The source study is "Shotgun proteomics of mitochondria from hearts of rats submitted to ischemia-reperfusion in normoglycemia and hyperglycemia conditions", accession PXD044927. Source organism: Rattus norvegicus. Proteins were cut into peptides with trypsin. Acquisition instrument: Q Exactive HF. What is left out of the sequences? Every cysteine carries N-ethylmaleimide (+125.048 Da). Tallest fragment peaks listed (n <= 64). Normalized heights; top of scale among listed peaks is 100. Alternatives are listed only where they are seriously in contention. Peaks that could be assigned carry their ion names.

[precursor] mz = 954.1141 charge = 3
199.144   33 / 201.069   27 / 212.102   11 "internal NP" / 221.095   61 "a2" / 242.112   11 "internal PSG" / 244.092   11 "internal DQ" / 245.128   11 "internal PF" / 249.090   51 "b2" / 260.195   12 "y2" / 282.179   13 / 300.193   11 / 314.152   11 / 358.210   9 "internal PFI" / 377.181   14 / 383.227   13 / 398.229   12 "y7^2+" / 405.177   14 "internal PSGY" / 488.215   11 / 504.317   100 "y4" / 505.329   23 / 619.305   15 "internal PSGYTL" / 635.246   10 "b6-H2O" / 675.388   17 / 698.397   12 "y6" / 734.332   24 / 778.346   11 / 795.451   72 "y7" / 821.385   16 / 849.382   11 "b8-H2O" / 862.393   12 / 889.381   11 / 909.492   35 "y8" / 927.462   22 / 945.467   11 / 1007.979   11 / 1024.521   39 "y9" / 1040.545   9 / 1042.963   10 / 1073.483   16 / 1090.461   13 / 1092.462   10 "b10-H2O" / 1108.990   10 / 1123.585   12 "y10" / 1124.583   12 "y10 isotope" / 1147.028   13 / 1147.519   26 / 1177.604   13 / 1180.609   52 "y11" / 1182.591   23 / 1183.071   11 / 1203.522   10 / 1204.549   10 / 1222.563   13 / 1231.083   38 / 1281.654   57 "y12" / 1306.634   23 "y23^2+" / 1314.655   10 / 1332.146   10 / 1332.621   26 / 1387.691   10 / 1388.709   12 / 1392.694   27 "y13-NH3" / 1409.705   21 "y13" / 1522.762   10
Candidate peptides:
* M(+15.99)TPSGYTLDQCIQTGVDNPGHPFIK [strong, 90%]
Mods: oxidation on M1 | Chemical formula: C125H190N32O41S2 | Precursor mass error: -0.1 ppm | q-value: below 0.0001 | Precursor neutral mass: 2859.320 Da | Order not fixed by the main ion series: M1-T2, P3-I12, G20-H21, P22-F23, I24-K25